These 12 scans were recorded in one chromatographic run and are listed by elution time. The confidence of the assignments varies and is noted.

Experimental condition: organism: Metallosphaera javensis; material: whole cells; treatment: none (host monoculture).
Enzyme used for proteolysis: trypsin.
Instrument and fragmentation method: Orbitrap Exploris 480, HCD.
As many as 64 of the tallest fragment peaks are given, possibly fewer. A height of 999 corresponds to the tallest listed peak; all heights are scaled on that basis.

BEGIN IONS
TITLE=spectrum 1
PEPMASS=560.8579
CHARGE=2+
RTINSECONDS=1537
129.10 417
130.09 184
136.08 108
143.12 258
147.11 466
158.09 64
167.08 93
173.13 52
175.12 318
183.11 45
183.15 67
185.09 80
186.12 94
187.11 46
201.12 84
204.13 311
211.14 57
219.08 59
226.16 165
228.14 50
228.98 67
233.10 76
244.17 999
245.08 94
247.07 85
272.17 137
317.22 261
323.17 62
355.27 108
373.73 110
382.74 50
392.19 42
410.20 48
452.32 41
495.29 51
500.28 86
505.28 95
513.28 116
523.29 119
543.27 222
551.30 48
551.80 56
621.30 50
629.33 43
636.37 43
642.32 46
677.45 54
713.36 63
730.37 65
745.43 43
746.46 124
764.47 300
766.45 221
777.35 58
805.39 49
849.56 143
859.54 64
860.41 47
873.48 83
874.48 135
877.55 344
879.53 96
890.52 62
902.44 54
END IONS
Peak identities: y_1 +K 147.11, y_2 +P 244.17, y_7 766.45, y_8 +L 879.53, b_3 +K(+14.02)VL 355.27, b_4 +P 452.32, b_7 +PQS 764.47, b_7^2 382.74, b_8 +I 877.55, y_1-H2O 129.10, y_1-NH3 130.09, y_2-H2O 226.16, b_7-H2O 746.46, b_7-H2O^2 373.73, b_8-H2O 859.54, a_8 849.56, int PPQ 323.17, int PPQS 410.20, int PPQSI 523.29
Best candidate: K(+14.02)VLPPQSIPK
How sure: 90%

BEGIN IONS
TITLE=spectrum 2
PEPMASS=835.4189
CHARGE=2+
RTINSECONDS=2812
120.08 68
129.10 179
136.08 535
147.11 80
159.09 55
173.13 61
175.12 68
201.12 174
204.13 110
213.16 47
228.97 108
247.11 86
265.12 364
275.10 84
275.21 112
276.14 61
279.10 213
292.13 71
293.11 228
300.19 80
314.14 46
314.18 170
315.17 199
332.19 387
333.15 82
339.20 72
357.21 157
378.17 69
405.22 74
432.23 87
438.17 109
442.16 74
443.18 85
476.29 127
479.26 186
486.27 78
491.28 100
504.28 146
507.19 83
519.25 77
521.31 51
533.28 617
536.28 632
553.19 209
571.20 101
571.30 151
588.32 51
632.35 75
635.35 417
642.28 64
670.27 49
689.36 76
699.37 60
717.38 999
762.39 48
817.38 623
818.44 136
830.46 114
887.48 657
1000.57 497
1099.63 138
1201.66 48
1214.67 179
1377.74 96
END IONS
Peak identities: no ion series assigned
Best candidate: no confident match

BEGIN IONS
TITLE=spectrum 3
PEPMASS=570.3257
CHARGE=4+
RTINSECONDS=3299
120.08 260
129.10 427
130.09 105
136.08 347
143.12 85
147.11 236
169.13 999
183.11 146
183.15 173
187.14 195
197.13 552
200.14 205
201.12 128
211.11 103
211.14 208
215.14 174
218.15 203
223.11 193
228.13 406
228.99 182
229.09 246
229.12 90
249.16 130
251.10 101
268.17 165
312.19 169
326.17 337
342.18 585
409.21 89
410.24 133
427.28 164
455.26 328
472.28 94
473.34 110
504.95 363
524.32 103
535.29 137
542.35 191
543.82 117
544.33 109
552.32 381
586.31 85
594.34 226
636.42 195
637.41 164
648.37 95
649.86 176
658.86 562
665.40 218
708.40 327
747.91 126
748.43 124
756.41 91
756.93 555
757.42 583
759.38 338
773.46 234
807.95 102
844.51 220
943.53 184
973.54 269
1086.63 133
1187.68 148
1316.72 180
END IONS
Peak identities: y_1 +K 147.11, y_2 +A 218.15, y_4 +K(+14.02)I 473.34, y_5 +Y 636.42, y_6 +H 773.46, y_7 +A 844.51, y_8 +E 973.54, y_9 +L 1086.63, y_9^2 543.82, y_10 +T 1187.68, y_10^2 594.34, y_11 +E 1316.72, y_11^2 658.86, y_12^2 +V 708.40, y_13^2 +P 756.93, y_13^3 504.95, b_2 +LN 228.13, b_3 +N 342.18, b_4 +L 455.26, b_5 +P 552.32, b_6 +L 665.40, y_1-H2O 129.10, y_1-NH3 130.09, y_2-NH3 201.12, y_11-H2O^2 649.86, y_13-H2O^2 747.91, b_2-NH3 211.11, b_5-NH3 535.29, b_6-NH3 648.37, b_7-H2O 748.43, a_2 200.14, a_5 524.32, a_6 637.41, int PV-CO 169.13, int LP-CO 183.15, int LT-CO 187.14, int PV 197.13, int LP 211.14, int LT 215.14, int NN 229.09, int VE 229.12, int PLT 312.19, int PVE 326.17, imm Y 136.08, y_13^2+i 757.42
Best candidate: LNNLPLTPVETLEAHYK(+14.02)IAK
How sure: 90%

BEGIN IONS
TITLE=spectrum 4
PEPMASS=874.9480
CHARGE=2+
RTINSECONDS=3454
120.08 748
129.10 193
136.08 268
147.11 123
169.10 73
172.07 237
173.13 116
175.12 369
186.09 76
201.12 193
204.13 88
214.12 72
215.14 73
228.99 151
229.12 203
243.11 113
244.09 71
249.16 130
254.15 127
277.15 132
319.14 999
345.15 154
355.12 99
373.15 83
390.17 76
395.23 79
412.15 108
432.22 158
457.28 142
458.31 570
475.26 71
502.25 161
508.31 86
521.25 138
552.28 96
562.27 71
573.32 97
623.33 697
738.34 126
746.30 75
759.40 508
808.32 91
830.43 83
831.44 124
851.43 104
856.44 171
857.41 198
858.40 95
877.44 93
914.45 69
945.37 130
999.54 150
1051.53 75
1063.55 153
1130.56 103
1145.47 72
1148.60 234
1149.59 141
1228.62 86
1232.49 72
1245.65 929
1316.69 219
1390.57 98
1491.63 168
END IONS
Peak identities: y_1 +R 175.12, y_7 877.44, y_9 +SV 1063.55, b_2 +VT 201.12, y_9-CH4SO 999.54, a_2 173.13
Best candidate: VTGGQEISVAIM(+15.99)LEER via the M+1 peak
How sure: 35%

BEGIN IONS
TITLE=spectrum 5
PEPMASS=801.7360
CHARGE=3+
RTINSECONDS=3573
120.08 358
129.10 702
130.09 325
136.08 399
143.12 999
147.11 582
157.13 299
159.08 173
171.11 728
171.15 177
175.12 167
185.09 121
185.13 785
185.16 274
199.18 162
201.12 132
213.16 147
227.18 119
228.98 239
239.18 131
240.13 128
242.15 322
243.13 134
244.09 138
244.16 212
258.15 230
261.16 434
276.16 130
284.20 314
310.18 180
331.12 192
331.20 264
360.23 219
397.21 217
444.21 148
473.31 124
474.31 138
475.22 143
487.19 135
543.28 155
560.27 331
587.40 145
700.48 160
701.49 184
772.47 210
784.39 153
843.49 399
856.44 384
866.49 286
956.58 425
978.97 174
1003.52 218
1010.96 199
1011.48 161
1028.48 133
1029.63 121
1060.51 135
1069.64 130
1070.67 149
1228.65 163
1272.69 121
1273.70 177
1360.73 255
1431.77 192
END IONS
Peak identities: y_1 +K 147.11, y_2 +Y 310.18, y_3 +S 397.21, y_18^2 1060.51, b_2 +II 227.18, b_3 +G 284.20, y_1-H2O 129.10, y_1-NH3 130.09, a_2 199.18, imm F 120.08, imm Y 136.08
Best candidate: IIGEVTLDDIEKSM(+15.99)FEAVSYK
How sure: 30%

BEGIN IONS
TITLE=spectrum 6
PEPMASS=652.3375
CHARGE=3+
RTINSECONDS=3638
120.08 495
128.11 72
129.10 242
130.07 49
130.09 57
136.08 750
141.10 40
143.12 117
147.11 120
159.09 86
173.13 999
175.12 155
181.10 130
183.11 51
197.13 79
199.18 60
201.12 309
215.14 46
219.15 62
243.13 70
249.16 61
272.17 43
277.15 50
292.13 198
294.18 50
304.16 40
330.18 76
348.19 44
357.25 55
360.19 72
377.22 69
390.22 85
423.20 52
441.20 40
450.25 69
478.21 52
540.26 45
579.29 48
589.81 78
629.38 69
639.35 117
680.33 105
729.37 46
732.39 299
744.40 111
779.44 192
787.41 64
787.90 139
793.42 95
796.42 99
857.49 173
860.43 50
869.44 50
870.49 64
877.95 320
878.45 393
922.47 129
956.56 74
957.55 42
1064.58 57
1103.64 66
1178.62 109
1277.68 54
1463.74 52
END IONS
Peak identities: y_1 +R 175.12, y_3 +FQ 450.25, y_4 +E 579.29, y_5 +T 680.33, y_6 +L 793.42, y_7 +E 922.47, y_8 +K(+14.02) 1064.58, y_9 +N 1178.62, y_9^2 589.81, y_10 +V 1277.68, y_10^2 639.35, y_11^2 +W 732.39, y_12^2 +Q 796.42, y_13^2 +Y 877.95, b_2 +TV 201.12, y_12-H2O^2 787.41, y_12-NH3^2 787.90, y_13-NH3^2 869.44, b_2-H2O 183.11, a_2 173.13, int LT-H2O 197.13, int LT 215.14, int EL 243.13, int YQ 292.13, int YQW 478.21, imm F 120.08, imm Y 136.08, imm W 159.09, y_13^2+i 878.45
Best candidate: TVYQWVNK(+14.02)ELTEFQR
How sure: 90%

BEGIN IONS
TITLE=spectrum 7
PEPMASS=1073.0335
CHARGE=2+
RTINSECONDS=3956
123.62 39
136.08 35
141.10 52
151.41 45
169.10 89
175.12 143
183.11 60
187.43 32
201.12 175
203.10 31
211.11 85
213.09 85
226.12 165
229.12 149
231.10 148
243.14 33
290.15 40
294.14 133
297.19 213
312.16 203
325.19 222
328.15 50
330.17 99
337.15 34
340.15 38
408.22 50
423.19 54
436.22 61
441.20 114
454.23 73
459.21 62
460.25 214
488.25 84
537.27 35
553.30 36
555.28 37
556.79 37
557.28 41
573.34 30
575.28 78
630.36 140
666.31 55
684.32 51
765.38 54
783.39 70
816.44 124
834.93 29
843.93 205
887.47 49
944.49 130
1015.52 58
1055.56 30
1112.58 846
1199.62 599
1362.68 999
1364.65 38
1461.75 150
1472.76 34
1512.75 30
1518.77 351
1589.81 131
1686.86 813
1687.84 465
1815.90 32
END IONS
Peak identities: no ion series assigned
Best candidate: no peptide assigned

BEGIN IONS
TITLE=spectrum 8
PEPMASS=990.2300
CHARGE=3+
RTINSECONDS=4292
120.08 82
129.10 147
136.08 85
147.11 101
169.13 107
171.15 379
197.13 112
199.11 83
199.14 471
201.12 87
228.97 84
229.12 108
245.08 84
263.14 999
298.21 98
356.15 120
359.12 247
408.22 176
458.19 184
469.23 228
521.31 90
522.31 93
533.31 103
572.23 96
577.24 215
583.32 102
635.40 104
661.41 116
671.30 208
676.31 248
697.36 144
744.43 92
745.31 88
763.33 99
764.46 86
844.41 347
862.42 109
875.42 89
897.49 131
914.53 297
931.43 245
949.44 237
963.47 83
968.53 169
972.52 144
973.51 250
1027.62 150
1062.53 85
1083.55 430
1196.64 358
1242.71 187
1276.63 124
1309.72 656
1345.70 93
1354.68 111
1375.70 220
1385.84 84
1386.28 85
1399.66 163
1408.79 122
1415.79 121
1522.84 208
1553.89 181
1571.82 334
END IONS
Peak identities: y_1 +K 147.11, y_7 744.43, y_9 +GL 914.53, y_10 +L 1027.62, y_12 +SQ 1242.71, y_15 +PTL 1553.89, b_2 +VV 199.14, b_3 +V 298.21, b_15 1415.79, y_1-H2O 129.10, a_2 171.15
Best candidate: VVVEGGN(+0.98)VKPGPPLAPTLSQLGLNVGEVVK
How sure: 75%

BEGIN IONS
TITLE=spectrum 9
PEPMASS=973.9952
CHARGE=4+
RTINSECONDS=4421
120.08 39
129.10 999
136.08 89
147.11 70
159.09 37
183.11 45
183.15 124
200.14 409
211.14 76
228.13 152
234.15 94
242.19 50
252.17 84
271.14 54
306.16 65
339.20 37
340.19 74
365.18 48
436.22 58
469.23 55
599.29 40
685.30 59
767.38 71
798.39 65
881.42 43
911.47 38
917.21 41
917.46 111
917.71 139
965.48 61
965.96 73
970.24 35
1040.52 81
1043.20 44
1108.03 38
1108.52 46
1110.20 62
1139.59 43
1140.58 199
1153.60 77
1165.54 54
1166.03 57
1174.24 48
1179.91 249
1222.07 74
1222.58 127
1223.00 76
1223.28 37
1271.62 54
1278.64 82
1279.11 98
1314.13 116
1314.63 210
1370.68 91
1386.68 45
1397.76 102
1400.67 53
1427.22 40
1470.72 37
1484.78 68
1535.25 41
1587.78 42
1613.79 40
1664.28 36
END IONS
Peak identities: y_1 +K 147.11, y_2 +S 234.15, y_3 +M 365.18, y_4 +A 436.22, y_5 +Y 599.29, y_7 +PA 767.38, y_8 +N 881.42, y_18^2 1108.03, y_19^2 +D 1165.54, y_20^2 +I 1222.07, y_22^2 +AI 1314.13, y_23^2 +I 1370.68, y_24^2 +I 1427.22, y_26^2 +SE 1535.25, y_28^2 +EE 1664.28, y_30^3 +PL 1179.91, y_31^4 +K 917.21, b_2 +NL 228.13, b_8 911.47, b_9 +E 1040.52, b_10 +I 1153.60, y_1-H2O 129.10, b_3-NH3 339.20, a_2 200.14, int PLE 340.19, int PLEE 469.23, int PLEESE 685.30, imm Y 136.08, y_31^4+i 917.46, y_31^4+2i 917.71, y_20^2+i 1222.58, y_22^2+i 1314.63
Best candidate: NLKPLEESEIIAIIDEEK(+14.02)REVEQYENPAYAMSK
How sure: 30%
Runners-up: NLKPLEESEIIAIIDEEKRE(+14.02)VEQYENPAYAMSK - 10%; NLKPLEESEIIAIIDEEKREVE(+14.02)QYENPAYAMSK - 10%; NLKPLEESEIIAIIDEEKREVEQYE(+14.02)NPAYAMSK - 10%
Positional isomers that this scan does not fully resolve.

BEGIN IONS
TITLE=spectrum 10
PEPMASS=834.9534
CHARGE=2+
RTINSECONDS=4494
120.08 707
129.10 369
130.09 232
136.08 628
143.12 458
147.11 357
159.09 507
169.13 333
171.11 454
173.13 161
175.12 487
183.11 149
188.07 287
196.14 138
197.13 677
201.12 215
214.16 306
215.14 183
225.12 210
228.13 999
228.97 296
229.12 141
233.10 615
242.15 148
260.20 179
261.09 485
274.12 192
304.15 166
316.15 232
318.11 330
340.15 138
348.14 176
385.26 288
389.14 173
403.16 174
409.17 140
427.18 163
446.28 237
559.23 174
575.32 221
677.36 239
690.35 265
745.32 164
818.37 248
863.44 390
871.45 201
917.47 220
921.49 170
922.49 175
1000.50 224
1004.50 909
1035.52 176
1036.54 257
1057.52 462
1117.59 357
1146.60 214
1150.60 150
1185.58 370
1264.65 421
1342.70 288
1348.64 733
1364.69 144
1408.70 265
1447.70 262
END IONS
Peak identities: no ion series assigned
Best candidate: not identified

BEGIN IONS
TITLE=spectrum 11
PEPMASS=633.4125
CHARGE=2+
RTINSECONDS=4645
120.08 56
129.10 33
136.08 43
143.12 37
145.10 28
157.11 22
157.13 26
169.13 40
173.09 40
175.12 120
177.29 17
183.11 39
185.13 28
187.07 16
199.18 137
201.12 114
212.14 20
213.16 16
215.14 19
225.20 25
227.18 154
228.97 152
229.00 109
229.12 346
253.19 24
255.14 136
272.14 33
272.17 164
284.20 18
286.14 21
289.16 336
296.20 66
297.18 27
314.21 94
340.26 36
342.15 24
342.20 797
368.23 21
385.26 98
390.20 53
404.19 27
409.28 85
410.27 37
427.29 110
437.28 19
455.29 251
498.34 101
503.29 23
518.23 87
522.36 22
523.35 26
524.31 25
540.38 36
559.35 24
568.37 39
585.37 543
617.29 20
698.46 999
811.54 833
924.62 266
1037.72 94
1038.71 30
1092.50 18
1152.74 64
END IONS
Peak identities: y_6 698.46, y_7 +L 811.54, y_8 +L 924.62, y_10 +IS(+27.99) 1152.74, b_2 +LI 227.18, b_3 +S(+27.99) 342.20, b_4 +L 455.29, b_5 +L 568.37, y_1-H2O 129.10, b_4-H2O 437.28, a_2 199.18, a_3 314.21, a_4 427.29, a_5 540.38, int IS(+27.99)-CO 201.12, int LV 213.16, int IS(+27.99) 229.12
Best candidate: LIS(+27.99)LLVKLNPK
How sure: 85%

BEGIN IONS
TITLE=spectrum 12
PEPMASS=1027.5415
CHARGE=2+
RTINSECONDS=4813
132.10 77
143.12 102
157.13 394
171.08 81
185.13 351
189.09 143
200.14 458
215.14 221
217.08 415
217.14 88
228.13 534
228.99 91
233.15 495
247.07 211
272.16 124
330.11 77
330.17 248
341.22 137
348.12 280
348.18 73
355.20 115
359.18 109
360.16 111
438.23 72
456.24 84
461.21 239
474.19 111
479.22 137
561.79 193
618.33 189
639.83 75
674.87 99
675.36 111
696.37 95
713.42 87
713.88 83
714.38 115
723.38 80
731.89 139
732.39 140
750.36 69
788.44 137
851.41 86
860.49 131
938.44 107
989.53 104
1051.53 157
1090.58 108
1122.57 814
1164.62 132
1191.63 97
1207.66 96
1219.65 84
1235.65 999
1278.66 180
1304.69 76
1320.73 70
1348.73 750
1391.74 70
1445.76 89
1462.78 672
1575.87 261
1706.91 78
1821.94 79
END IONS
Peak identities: y_1 +L 132.10, y_2 +T 233.15, y_3 +D 348.18, y_4 +M 479.22, b_2 +AL 185.13, b_3 +S 272.16, b_7 750.36, b_8 +T 851.41, b_10 +K(+14.02)E 1122.57, b_10^2 561.79, b_11 +L 1235.65, b_11^2 618.33, b_12 +I 1348.73, b_12^2 674.87, b_13 +N 1462.78, b_13^2 731.89, b_14 +I 1575.87, b_14^2 788.44, b_15 +M 1706.91, b_16 +D 1821.94, y_2-H2O 215.14, y_3-H2O 330.17, y_4-H2O 461.21, b_4-H2O 355.20, b_5-H2O 456.24, b_13-NH3 1445.76, b_13-NH3^2 723.38, a_2 157.13, a_11 1207.66, int ST-H2O 171.08, int ST 189.09, int IN-CO 200.14, int DT 217.08, int IN 228.13, int MD 247.07, int MDT-H2O 330.11, int LIN 341.22, int MDT 348.12, int NIM 359.18, int IMD 360.16
Best candidate: ALSTTEFTK(+14.02)ELINIMDTL
How sure: 65%
Runners-up: ALSTTEFTKE(+14.02)LINIMDTL - 20%
Positional isomers that this scan does not fully resolve.